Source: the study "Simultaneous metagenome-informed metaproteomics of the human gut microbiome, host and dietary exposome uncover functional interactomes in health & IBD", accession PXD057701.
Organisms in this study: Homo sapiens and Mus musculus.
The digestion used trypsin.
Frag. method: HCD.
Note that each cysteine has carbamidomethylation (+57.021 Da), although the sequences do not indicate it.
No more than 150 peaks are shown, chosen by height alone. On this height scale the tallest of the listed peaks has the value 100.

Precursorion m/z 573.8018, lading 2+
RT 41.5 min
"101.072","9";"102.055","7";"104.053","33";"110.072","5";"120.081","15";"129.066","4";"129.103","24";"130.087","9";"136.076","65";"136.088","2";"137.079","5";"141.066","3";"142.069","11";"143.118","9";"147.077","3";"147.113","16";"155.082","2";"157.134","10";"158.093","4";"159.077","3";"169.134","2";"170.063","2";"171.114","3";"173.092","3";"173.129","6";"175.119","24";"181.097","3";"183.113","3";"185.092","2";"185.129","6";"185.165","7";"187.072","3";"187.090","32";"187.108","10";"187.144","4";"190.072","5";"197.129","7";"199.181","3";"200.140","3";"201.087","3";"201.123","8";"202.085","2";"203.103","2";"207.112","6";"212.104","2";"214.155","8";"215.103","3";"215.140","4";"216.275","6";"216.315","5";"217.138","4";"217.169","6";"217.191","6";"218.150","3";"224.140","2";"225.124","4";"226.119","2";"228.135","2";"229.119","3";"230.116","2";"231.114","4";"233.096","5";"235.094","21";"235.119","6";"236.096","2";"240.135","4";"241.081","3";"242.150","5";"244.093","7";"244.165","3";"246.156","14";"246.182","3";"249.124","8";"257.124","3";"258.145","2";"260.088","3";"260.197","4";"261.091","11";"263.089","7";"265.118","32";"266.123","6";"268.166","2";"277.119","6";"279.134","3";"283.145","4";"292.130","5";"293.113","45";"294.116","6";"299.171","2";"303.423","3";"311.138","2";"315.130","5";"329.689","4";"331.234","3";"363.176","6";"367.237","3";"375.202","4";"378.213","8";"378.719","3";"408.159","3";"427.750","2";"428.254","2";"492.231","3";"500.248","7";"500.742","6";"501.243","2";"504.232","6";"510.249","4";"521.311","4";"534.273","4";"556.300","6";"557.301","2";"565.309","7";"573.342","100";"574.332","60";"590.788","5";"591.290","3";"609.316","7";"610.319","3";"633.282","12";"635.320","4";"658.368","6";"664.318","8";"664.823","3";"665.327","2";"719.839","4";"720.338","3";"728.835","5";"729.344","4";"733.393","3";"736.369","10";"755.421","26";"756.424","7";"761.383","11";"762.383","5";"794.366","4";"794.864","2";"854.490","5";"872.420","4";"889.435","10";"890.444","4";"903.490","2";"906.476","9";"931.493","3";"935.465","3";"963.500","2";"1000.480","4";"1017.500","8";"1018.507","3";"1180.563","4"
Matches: {"YEVPHQFVK": "almost certain"}
PTMs: none; Formula: C55H79N13O14; Intensity explained: 30%; Precursor neutral mass: 1145.589 Da; Order not fixed by the main ion series: Y1-E2, Q6-F7
Ion assignments:
y1+ 147.11
y2+ 246.18
y4+ 521.31
y5+ 658.37
y5++ 329.69
y6+ 755.42
y6++ 378.21
y7+ 854.49
y7++ 427.75
b2+ 293.11
y1-H2O+ 129.10
y1-NH3+ 130.09
b8-NH3++ 492.23
a2+ 265.12
internal PHQ 363.18
internal QFV 375.20
internal PHQF 510.25
internal PHQFV 609.32
imm(Q) 101.07
imm(E) 102.06
imm(H) 110.07
imm(F) 120.08
imm(Y) 136.08
imm(Y) isotope 137.08
a2+ isotope 266.12
b2+ isotope 294.12
y6++ isotope 378.72
y7++ isotope 428.25
internal PHQFV isotope 610.32
y6+ isotope 756.42